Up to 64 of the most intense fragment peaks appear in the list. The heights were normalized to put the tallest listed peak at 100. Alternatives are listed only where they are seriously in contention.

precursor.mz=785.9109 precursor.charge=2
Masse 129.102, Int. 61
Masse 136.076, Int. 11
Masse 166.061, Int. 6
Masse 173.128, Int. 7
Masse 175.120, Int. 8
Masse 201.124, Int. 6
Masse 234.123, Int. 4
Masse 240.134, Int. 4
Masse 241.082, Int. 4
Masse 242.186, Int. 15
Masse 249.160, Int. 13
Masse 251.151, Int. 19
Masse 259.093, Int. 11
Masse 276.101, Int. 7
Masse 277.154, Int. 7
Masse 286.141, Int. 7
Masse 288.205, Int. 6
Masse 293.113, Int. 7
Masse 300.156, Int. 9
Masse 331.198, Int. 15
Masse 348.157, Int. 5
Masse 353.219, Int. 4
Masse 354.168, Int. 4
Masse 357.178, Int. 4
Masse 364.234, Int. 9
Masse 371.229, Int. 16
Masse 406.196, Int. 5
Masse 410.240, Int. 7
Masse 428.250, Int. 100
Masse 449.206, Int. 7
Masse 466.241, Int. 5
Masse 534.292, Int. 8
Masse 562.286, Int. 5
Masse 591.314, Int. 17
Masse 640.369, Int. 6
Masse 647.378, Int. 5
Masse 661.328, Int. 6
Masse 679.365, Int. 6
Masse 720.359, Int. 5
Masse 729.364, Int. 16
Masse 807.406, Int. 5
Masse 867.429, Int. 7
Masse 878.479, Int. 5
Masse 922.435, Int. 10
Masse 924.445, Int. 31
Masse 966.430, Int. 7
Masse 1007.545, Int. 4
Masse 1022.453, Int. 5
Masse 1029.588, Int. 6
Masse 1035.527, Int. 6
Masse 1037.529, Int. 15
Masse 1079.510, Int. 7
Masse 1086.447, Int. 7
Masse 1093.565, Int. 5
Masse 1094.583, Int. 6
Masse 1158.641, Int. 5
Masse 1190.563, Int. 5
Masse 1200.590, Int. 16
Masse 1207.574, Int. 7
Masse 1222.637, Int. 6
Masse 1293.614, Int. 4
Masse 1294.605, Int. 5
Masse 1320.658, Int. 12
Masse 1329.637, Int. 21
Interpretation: LKEYLGFEYPPSK
Match probability: 99%
Modifications: none
Elemental formula: C76H111N15O21
Share of listed intensity explained: 61%
Backbone bonds with an ion: 10 of 12
Precursor neutral mass: 1569.807 Da
Peak labels: 428.250 (y4), 129.102 (y1-18), 924.445 (y8), 1329.637 (y11), 591.314 (y5), 1200.590 (y10), 729.364 (y12^2), 371.229 (b3), 242.186 (b2), 331.198 (y3), 1037.529 (y9), 249.160 (internal YL-28), 1320.658 (b11-17), 136.076 (imm Y), 534.292 (b4), 867.429 (y7), 410.240 (y4-18), 277.154 (internal YL), 293.113 (internal EY), 647.378 (b5), 720.359 (y6), 406.196 (internal EYL), 353.219 (b3-18)

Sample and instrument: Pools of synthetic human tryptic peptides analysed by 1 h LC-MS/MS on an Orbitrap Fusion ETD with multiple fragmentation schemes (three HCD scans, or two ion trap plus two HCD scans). Recorded for this sample: run type: standard. Acquired with HCD fragmentation. The sample consists of synthetic peptides.